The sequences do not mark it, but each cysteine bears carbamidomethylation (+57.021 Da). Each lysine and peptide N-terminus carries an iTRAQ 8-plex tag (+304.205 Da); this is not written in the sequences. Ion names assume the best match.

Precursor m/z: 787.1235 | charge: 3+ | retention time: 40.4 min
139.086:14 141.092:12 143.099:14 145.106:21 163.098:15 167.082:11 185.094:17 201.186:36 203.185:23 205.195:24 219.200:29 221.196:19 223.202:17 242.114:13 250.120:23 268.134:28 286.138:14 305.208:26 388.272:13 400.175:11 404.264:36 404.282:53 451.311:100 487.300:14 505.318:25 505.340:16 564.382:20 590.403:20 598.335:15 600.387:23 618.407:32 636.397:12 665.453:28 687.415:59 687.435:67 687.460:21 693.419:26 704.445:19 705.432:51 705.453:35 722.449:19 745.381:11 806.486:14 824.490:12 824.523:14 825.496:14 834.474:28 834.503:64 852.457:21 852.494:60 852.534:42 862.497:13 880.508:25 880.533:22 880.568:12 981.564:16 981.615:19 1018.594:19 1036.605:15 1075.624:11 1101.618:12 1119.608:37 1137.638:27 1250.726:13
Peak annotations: internal PST 286.138 | b1 404.282 | y1 451.311 | b3 618.407 | y3 665.453 | b4-18 687.435 | b4 705.453 | y5-17 806.486 | b5-18 834.503 | y14-18^2 862.497 | y6 880.533 | b7-18 1018.594 | b7 1036.605 | b8 1137.638 | b9 1250.726
Possible identities:
  VTLSFPSTLQTGTGTLK, probability 0.99
PTMs: only the fixed ones
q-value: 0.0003
Source protein: Aminopeptidase (NPEPPS, A0ABI7XWW4)
Taxon: Felis catus
Stretches of unproven order: T2-L3, F5-S7, Q10-T11, G12-G14, T15-L16

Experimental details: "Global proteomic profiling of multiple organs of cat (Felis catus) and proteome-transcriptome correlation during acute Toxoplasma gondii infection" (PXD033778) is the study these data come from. Source organism: Felis catus. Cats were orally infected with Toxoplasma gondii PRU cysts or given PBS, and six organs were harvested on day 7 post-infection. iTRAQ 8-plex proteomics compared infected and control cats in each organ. Experimental condition: time: 7 days post-infection. Proteins were proteolysed with trypsin. Data were collected on TripleTOF 5600.